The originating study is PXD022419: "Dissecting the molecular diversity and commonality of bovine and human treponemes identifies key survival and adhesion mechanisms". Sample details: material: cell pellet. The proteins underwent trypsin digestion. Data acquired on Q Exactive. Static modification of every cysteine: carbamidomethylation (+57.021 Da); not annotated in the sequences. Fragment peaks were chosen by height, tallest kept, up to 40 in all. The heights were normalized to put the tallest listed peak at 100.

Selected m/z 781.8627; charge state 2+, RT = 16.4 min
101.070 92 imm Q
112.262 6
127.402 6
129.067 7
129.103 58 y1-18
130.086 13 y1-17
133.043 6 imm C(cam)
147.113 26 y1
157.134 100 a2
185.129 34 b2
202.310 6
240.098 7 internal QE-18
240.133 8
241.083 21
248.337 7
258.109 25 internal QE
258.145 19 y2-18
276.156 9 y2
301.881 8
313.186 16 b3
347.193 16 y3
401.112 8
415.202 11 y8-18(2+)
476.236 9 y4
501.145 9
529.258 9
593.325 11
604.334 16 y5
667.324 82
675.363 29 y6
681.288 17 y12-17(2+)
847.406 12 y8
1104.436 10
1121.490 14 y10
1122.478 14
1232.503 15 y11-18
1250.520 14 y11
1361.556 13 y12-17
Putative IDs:
1. ALQECNGDAKEAEK [0.99]
Monoisotopic mass: 1561.7042 Da | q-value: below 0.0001 | Protein match: Elongation factor Ts (tsf, A0AA87TEG1) | Residues: 25-38 | Measured neutral mass: 1561.711 Da